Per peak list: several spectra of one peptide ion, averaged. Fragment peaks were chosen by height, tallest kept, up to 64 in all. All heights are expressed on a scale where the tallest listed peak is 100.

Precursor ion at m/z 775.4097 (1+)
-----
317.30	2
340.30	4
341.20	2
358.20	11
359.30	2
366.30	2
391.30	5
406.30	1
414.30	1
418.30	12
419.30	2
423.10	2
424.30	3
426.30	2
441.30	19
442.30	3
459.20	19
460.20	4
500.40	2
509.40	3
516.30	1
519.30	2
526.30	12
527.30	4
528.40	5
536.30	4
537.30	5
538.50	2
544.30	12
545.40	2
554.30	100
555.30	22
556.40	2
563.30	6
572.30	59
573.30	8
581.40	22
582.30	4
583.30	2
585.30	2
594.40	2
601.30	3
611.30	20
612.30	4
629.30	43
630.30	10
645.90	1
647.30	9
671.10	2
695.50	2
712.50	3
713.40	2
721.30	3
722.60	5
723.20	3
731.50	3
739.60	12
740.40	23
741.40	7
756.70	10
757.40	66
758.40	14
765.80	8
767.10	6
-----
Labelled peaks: b5-H2O (554.30) | precursor-H2O (757.40) | b5 (572.30) | b6 (629.30) | y5 (581.40) | b5-H2O isotope (555.30) | b6-H2O (611.30) | b4-H2O (441.30) | b4 (459.20) | y4 (418.30) | a5 (544.30) | b3 (358.20) | b6 isotope (630.30) | b5 isotope (573.30) | b6-H2O isotope (612.30) | b4 isotope (460.20) | y5 isotope (582.30) | b4-H2O isotope (442.30) | y4 isotope (419.30) | b3 isotope (359.30)
Top candidate: GHYTIGK
How sure: 99%
Mods: none
Theoretical neutral mass: 774.4024 Da
Cleavages seen: 5 of 6
Order not fixed by the main ion series: G1-H2

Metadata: Sample species: Rattus norvegicus. Ion dissociation was performed by CID. The fragment scans are low resolution (about ±0.5 m/z).